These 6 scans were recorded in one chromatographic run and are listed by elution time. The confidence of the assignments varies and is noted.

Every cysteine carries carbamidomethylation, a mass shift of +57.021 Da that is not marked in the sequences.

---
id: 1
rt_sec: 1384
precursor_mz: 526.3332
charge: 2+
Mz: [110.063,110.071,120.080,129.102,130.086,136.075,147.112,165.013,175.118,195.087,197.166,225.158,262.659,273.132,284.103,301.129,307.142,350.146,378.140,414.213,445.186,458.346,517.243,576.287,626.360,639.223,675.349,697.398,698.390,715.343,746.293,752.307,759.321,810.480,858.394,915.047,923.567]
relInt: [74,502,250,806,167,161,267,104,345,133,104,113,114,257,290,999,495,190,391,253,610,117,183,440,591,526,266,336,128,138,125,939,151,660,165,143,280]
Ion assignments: no ion series assigned
First choice: no reliable match

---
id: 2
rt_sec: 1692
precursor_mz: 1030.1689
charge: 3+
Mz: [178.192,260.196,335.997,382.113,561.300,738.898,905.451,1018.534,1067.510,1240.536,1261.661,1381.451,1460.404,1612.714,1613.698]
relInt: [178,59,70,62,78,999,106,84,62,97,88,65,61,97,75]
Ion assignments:
y13: 1612.714
b9: 1067.510
b13++: 738.898
b18-H2O++: 1018.534
First choice: TWLAHIESELAKPIVYDSCNSEEIQR, unlikely

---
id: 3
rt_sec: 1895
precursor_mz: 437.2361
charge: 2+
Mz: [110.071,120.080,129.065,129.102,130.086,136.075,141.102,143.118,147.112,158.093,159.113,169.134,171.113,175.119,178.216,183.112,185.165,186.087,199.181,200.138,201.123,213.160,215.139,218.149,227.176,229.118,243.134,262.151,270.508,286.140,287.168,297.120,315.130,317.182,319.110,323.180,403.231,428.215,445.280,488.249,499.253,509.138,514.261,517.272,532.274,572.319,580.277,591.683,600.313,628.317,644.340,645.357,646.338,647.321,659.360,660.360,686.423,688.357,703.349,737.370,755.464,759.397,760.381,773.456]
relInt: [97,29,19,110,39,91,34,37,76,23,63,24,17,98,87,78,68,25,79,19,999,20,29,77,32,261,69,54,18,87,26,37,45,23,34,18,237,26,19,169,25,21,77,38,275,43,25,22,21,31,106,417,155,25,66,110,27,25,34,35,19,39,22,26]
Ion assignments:
y1: 147.112
y2: 218.149
y4: 403.231
y5: 532.274
y6: 645.357
y6++: 323.180
b2: 229.118
y1-H2O: 129.102
y1-NH3: 130.086
y2-H2O: 200.138
y5-H2O: 514.261
a2: 201.123
internal GQ-CO: 158.093
internal GQ: 186.087
internal LL-CO: 199.181
internal LE-CO: 215.139
internal LL: 227.176
internal LE: 243.134
internal EGQ-H2O: 297.120
internal EGQ: 315.130
internal LEGQ: 428.215
First choice: DLLEGQAK, likely

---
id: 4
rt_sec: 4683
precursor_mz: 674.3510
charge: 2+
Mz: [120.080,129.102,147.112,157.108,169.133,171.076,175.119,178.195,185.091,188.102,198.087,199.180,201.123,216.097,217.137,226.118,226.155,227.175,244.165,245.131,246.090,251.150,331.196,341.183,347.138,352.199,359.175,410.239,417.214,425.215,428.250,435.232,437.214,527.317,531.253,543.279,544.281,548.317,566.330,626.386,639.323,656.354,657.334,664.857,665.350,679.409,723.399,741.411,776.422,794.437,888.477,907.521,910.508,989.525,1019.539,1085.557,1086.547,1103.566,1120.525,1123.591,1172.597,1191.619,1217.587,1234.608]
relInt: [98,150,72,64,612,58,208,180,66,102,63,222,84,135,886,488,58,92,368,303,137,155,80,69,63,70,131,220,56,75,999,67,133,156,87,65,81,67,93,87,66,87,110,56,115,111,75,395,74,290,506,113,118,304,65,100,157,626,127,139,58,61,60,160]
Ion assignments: no ion series assigned
First choice: not identified

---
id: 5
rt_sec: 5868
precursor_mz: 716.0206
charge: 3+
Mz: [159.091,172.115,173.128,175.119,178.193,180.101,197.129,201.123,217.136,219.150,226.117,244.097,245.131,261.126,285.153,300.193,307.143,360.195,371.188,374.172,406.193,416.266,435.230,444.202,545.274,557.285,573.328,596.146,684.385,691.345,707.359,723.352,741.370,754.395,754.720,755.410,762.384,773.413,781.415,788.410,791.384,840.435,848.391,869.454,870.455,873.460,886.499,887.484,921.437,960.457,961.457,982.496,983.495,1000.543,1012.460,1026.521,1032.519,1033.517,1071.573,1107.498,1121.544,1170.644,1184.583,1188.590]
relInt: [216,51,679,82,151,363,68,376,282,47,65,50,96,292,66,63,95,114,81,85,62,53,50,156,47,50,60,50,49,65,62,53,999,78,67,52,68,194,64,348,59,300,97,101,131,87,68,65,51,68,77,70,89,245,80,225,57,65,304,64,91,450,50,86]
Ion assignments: no ion series assigned
First choice: unassigned

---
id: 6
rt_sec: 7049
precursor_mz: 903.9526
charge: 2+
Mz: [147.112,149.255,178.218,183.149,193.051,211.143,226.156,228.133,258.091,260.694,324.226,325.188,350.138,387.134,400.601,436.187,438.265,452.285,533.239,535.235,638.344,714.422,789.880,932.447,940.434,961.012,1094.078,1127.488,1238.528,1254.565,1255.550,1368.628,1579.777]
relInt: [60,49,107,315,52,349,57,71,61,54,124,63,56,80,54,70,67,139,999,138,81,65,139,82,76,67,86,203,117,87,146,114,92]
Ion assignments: no ion series assigned
First choice: unknown

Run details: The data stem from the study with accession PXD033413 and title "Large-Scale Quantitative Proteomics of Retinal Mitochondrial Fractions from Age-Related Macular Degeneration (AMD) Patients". The biological source of the sample is Homo sapiens. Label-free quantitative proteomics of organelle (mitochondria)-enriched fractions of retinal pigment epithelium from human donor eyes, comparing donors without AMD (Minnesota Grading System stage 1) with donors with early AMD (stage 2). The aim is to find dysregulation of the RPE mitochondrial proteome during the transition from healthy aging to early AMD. Sample details: material: retinal pigment epithelium, organelle-enriched fraction; clinical group: early AMD (Minnesota Grading System stage 2). Enzyme used for proteolysis: trypsin. The instrument in this experiment was Orbitrap Fusion Lumos.